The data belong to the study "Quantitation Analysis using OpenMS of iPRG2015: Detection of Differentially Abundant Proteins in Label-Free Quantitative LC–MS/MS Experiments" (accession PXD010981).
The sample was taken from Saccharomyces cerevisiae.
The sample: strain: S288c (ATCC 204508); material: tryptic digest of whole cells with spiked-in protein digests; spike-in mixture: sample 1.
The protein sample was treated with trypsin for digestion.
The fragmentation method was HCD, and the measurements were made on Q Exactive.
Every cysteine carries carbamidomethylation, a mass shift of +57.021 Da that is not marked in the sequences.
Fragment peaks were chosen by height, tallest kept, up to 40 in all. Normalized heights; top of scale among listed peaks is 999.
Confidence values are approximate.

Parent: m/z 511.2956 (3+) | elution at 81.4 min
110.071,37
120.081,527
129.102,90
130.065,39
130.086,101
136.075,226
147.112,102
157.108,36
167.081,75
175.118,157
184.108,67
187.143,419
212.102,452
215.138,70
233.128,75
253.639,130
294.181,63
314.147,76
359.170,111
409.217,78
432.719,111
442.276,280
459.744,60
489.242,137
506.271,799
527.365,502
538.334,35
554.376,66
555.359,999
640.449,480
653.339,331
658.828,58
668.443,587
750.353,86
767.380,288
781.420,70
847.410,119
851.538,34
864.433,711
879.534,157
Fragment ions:
- y1, 175.118
- y3, 409.217
- y4, 506.271
- y4(2+), 253.639
- y5, 653.339
- y6, 767.380
- y7, 864.433
- y7(2+), 432.719
- b4, 442.276
- b5, 555.359
- b6, 668.443
- b8, 879.534
- y1-18, 157.108
- y4-17, 489.242
- y6-17, 750.353
- y7-17, 847.410
- b5-17, 538.334
- a5, 527.365
- a6, 640.449
- a8, 851.538
- int PN-28, 184.108
- int IT-28, 187.143
- int PN, 212.102
- int IT, 215.138
- int PNF, 359.170
- imm F, 120.081
- imm Y, 136.075
Proposed sequence: RITAIIPNFPYAR, probability 0.99
Modifications: none; Monoisotopic mass: 1530.8671 Da; Bonds covered: 8 of 12; Protein match: Ribose-phosphate pyrophosphokinase 3 (PRS3, P38689); Position in protein: 87-99; Organism: Saccharomyces cerevisiae; Precursor neutral mass: 1530.865 Da